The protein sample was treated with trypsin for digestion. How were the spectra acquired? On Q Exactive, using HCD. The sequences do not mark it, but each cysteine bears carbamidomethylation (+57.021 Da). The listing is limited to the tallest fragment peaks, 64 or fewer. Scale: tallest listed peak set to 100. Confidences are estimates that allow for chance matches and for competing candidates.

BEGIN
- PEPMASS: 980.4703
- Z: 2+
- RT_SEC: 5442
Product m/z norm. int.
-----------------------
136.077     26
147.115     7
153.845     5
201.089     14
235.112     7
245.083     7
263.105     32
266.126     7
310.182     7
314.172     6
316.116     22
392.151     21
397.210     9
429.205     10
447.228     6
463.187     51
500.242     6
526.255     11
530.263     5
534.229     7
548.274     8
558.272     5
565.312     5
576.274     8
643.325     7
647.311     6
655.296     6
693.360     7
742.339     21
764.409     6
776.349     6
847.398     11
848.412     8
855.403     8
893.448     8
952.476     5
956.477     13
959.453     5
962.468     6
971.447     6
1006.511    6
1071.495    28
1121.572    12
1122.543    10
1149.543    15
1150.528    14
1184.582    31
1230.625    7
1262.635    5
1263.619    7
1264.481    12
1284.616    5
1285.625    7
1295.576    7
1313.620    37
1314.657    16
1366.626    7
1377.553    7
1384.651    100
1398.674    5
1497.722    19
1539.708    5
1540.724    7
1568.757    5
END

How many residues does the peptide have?
Its length is 17 residues.

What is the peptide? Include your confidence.
- FDEAIAELDTLSEESYK (0.99)

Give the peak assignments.
- Imm-Y, 136.08
- y1+, 147.12
- internal EA, 201.09
- a2+, 235.11
- b2+, 263.11
- y2+, 310.18
- internal EAI, 314.17
- internal DEA, 316.12
- b3+, 392.15
- y3+, 397.21
- internal DEAI, 429.21
- b4+, 463.19
- y4+, 526.26
- a5+, 548.27
- b5+, 576.27
- b6+, 647.31
- y5+, 655.30
- y6+, 742.34
- b7+, 776.35
- y7+, 855.40
- y8+, 956.48
- precursor-H2O++, 971.45
- y9+, 1071.50
- y10+, 1184.58
- y11-H2O+, 1295.58
- y11+, 1313.62
- y12-H2O+, 1366.63
- y12+, 1384.65
- y13+, 1497.72
- y14+, 1568.76